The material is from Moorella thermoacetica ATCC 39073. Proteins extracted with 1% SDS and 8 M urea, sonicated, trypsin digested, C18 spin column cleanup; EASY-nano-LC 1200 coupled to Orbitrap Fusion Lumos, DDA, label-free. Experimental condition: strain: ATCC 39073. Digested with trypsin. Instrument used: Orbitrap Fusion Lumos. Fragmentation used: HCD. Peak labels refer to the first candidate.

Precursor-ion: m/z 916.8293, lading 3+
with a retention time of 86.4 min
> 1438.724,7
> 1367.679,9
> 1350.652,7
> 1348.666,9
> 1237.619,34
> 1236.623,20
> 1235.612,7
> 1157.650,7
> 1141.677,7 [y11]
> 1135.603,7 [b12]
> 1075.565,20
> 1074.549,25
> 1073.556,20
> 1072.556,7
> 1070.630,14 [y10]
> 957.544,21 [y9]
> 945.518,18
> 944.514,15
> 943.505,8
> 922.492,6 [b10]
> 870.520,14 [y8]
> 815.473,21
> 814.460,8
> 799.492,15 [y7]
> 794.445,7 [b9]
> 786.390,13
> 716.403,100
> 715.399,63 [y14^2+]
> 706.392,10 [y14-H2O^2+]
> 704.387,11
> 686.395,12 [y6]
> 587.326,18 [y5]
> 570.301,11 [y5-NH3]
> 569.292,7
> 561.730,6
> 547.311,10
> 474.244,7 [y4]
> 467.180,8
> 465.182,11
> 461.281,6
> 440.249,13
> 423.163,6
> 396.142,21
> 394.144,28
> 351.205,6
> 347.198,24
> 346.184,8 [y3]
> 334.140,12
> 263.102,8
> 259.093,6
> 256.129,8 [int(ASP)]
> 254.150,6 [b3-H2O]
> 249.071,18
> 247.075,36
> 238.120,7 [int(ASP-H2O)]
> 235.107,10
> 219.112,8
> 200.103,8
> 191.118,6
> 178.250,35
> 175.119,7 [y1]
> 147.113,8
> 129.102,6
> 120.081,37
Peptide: IGTASPPAVQVNPSSNSALSALVIQGNR (prob. 0.99)
PTMs: none | Error: +3.4 ppm | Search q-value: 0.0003 | From protein: SLH domain-containing protein (Moth_0656, Q2RKQ5) | Species: Moorella thermoacetica | Neutral mass: 2747.466 Da